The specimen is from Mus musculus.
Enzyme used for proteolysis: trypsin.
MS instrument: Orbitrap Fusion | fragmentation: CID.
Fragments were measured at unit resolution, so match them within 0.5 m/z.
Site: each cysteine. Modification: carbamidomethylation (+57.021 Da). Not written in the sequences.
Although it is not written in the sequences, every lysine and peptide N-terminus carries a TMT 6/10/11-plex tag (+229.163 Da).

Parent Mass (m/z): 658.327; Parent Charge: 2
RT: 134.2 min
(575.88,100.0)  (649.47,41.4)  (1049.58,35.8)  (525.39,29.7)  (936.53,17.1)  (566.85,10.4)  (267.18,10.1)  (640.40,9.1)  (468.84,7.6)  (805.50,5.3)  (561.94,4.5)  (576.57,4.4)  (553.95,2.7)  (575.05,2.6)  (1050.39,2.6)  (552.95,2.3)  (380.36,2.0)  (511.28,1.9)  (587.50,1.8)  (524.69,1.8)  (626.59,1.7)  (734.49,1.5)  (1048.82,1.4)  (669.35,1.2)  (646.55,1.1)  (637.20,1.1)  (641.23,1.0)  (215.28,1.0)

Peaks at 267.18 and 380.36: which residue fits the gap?
Gap: 113.18 | Match: leucine or isoleucine (L/I) | Residue mass: 113.08

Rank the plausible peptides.
1. IEDM[+15.9949]AMLTF [99%]

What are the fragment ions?
267.18 is y(2), 380.36 is y(3), 649.47 is precursor-H2O^2, 734.49 is b(4), 805.50 is b(5), 936.53 is b(6), 1049.58 is b(7), 1050.39 is b(7) isotope

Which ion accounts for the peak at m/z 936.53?
The ion b(6) accounts for m/z 936.53: the first 6 residues (IEDMAM), charge 1+.